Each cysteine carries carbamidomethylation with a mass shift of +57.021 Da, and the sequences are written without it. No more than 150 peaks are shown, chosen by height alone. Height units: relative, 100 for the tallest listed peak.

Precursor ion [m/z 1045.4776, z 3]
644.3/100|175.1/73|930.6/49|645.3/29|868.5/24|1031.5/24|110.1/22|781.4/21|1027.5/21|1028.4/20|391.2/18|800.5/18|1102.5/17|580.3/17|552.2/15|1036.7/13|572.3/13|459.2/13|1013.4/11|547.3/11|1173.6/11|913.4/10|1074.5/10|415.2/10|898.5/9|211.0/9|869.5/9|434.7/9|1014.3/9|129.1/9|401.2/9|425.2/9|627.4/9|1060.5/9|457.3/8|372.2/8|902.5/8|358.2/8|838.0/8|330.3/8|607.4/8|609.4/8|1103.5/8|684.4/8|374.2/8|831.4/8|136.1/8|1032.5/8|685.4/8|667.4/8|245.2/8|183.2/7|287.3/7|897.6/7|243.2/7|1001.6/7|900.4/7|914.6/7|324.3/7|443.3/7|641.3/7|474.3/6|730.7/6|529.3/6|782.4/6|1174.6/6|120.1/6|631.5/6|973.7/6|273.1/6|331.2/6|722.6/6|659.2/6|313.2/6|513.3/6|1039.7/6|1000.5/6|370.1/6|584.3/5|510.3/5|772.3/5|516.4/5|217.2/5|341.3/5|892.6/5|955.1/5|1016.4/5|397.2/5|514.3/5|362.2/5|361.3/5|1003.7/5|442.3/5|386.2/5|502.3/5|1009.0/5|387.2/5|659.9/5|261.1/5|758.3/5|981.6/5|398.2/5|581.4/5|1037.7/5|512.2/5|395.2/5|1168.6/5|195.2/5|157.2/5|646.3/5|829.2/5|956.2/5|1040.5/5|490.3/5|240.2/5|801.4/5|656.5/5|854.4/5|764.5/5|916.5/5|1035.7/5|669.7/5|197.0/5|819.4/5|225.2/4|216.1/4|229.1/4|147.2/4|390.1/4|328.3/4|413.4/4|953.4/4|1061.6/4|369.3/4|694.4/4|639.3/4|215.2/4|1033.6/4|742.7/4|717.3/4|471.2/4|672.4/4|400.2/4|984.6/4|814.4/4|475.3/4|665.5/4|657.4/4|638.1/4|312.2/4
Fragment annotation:
* 175.1 = y1
* 391.2 = y3
* 490.3 = y4
* 547.3 = y5
* 644.3 = y6
* 781.4 = y7
* 868.5 = y8
* 434.7 = y8(2+)
* 1031.5 = y9
* 1102.5 = y10
* 838.0 = y15(2+)
* 273.1 = b4
* 443.3 = b6
* 580.3 = b7
* 800.5 = b9
* 401.2 = b9(2+)
* 913.4 = b10
* 457.3 = b10(2+)
* 1060.5 = b11
* 529.3 = y5-H2O
* 627.4 = y6-NH3
* 1013.4 = y9-H2O
* 312.2 = b5-H2O
* 425.2 = b6-H2O
* 415.2 = a6
* 110.1 = H immonium
* 120.1 = F immonium
* 136.1 = Y immonium
* 581.4 = b7 M+1
* 645.3 = y6 M+1
* 801.4 = b9 M+1
* 869.5 = y8 M+1
* 914.6 = b10 M+1
* 1061.6 = b11 M+1
* 1103.5 = y10 M+1
Candidate: GSGAGIHGYLFNNGDLEDSQAYSHPGVSER
Posterior probability: 99%
Mods: none; Formula: C134H196N40O48; Calculated monoisotopic mass: 3133.4126 Da; Precursor mass error: -0.5 ppm; Matched intensity: 42%; Bonds covered: 16 of 29; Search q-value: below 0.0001; Observed mass: 3133.411 Da; Residues whose order the peaks leave open: G1-A4, G5-I6, G8-Y9, N12-D15, L16-Q20, S28-E29

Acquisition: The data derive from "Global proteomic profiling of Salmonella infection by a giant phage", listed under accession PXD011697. Derived from Salmonella phage SPN3US. Protein digestion was performed with trypsin. The mass spectrometer used for acquisition was Orbitrap Fusion Lumos. MS2 resolution: low (0.5 m/z tolerance).